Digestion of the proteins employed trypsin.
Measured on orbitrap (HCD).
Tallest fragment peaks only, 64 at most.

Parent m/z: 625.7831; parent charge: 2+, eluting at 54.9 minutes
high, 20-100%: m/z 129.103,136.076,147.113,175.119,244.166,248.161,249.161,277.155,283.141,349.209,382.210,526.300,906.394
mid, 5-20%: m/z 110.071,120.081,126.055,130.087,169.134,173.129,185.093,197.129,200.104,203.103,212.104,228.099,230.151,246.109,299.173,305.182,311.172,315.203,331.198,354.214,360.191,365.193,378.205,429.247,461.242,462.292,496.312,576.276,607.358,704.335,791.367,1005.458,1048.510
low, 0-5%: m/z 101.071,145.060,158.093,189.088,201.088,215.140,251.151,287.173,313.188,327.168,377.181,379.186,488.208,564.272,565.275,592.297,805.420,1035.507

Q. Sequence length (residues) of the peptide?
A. 12 residues long.

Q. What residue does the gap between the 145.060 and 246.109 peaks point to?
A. A gap of 101.049 fits threonine (T), residue mass 101.048.

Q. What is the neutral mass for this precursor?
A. A neutral mass of 1249.552 Da follows from (m/z − 1.00728) × 2.

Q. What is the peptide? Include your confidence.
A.
1. SGTVDSQAQSDR - 99%

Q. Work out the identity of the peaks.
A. 101.07 (Q immonium) | 145.06 (b2) | 158.09 (y1-NH3) | 175.12 (y1) | 228.10 (b3-H2O) | 246.11 (b3) | 327.17 (b4-H2O) | 377.18 (y3) | 488.21 (y4-NH3) | 576.28 (y5) | 704.34 (y6) | 791.37 (y7) | 906.39 (y8) | 1005.46 (y9)